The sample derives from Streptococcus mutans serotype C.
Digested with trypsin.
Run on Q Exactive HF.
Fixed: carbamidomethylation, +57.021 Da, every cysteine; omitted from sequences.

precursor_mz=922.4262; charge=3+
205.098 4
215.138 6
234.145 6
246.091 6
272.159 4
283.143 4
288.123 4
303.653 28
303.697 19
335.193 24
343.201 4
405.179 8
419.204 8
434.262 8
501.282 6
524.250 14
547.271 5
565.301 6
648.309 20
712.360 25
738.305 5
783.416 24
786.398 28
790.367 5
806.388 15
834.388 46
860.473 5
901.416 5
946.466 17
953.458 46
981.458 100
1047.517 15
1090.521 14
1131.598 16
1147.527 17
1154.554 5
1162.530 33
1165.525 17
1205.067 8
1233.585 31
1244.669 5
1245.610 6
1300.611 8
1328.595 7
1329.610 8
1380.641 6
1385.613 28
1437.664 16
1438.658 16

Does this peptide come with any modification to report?
No, none to report.

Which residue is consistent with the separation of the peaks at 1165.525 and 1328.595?
Observed 163.070, residue mass 163.063, matched to tyrosine (Y).

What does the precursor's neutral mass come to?
With 1.00728 as the proton mass, (m/z − 1.00728) × 3 = 2764.257 Da.

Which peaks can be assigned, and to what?
GF internal: 205.098
y2: 234.145
y3: 335.193
PSYG internal: 405.179
b3: 419.204
y4: 434.262
b4: 547.271
y5: 565.301
b5: 648.309
y6: 712.360
y7: 783.416
a6: 806.388
b6: 834.388
b15-H2O++: 901.416
y8: 946.466
a7: 953.458
b7: 981.458
y9: 1047.517
b9-H2O: 1147.527
y10: 1162.530
b9: 1165.525
y11: 1233.585
a10: 1300.611
b10: 1328.595
y12: 1380.641
b11: 1385.613
y13: 1437.664
y13 13C: 1438.658

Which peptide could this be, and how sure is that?
RFDQTWFPSYGFADTYAFMVTSK
Confidence: 0.99
Alternatives: none in contention

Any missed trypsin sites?
After R1; 1 in total.

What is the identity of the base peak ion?
m/z 981.458 is due to b7, that is, the first 7 residues (RFDQTWF), charge 1+.

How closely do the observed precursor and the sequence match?
From the calculated m/z, 922.4283, an error of -2.3 ppm follows.